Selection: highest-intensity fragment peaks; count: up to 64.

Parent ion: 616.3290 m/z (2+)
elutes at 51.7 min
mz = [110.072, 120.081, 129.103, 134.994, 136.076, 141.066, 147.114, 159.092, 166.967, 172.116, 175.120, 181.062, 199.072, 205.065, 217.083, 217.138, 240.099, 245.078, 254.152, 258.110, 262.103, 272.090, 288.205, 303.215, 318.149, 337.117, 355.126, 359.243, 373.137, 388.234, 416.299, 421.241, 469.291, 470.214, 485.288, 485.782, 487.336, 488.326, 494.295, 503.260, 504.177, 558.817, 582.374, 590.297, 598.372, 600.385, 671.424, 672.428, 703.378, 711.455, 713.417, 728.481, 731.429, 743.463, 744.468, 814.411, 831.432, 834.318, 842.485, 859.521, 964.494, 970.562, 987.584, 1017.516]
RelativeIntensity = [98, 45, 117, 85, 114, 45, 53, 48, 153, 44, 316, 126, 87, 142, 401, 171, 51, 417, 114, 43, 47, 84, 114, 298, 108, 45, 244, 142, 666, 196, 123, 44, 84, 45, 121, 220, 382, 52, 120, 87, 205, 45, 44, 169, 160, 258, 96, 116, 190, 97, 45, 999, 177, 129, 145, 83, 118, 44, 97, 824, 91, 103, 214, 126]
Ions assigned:
147.114  y1 +K
303.215  y2 +R
416.299  y3 +I
487.336  y4 +A
728.481  y6 +LQ
859.521  y7 +M
987.584  y8 +Q
494.295  y8++
558.817  y9++ +E
245.078  b2 +DE
373.137  b3 +Q
504.177  b4 +M
129.103  y1-H2O
598.372  y5-NH3
711.455  y6-NH3
970.562  y8-NH3
485.782  y8-NH3++
355.126  b3-H2O
217.083  a2
240.099  int(EQ-H2O)
258.110  int(EQ)
469.291  int(QAIR)
Likeliest peptide: DEQMLQAIRK, probability 0.99
Modifications: none; Elemental formula: C51H90N16O17S; Calculated mass: 1230.6391 Da; Measured neutral mass: 1230.643 Da; Residues whose order the peaks leave open: L5-Q6
Probable co-eluting peptide: M[Oxidation]GLPNHYWQLSDVNR [z=3] - y1 175.120, b2 205.065, b3 318.149, y3 388.234, y4 503.260, y6 703.378, y7 831.432, y8 1017.516

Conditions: Organism(s): Homo sapiens. Fragmentation | HCD.